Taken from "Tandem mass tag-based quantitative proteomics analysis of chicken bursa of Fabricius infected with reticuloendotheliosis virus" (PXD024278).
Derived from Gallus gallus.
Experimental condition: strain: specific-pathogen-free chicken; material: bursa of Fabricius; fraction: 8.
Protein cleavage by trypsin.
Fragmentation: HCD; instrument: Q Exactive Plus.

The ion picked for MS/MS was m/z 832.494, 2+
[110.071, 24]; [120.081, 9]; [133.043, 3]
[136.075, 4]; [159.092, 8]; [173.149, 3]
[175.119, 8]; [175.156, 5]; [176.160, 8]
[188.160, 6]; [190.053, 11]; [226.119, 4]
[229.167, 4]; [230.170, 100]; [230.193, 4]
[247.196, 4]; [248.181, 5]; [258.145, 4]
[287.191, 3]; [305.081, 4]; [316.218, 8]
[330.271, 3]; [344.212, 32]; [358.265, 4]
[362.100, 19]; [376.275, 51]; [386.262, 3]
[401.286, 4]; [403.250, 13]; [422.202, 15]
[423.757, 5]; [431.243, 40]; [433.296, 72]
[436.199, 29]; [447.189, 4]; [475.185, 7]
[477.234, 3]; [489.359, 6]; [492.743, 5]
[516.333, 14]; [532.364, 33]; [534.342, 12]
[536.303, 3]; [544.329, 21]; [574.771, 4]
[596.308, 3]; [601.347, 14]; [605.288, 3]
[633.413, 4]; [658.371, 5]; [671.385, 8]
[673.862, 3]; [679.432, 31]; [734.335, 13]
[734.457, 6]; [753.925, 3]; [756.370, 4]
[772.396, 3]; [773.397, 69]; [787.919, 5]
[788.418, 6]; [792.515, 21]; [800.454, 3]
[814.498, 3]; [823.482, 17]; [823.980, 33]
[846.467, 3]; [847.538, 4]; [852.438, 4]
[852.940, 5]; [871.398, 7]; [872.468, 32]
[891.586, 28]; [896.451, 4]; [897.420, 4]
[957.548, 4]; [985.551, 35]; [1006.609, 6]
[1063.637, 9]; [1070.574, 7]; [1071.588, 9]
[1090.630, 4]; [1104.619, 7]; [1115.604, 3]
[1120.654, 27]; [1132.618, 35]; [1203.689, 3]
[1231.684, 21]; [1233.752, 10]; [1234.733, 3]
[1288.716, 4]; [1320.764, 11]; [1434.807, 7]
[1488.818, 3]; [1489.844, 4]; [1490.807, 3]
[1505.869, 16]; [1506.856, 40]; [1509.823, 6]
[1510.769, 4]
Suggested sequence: (+229.16)-NSLGGDVLFVGK(+229.16), 0.99
Modified residues: a TMT 6/10/11-plex tag on the N-terminus and a TMT 6/10/11-plex tag on K12
Calculated mass: 1662.9711 Da
Share of listed intensity explained: 65%
Source protein: 5'-3' exoribonuclease 2 (XRN2, Q5ZIP4)
Location: 676-687
Order not fixed by the main ion series: none
What each peak is: 120.081 (imm(F)); 230.170 (tag ion); 258.145 (int SLG); 316.218 (a1); 344.212 (b1); 358.265 (y1-18); 376.275 (y1); 403.250 (a2); 431.243 (b2); 433.296 (y2); 516.333 (a3); 532.364 (y3); 544.329 (b3); 601.347 (b4); 658.371 (b5); 679.432 (y4); 756.370 (b6-17); 773.397 (b6); 792.515 (y5); 823.482 (prec-18^2); 823.980 (prec-17^2); 872.468 (b7); 891.586 (y6); 985.551 (b8); 1006.609 (y7); 1063.637 (y8); 1104.619 (a9); 1120.654 (y9); 1132.618 (b9); 1203.689 (a10); 1231.684 (b10); 1288.716 (b11); 1320.764 (y11)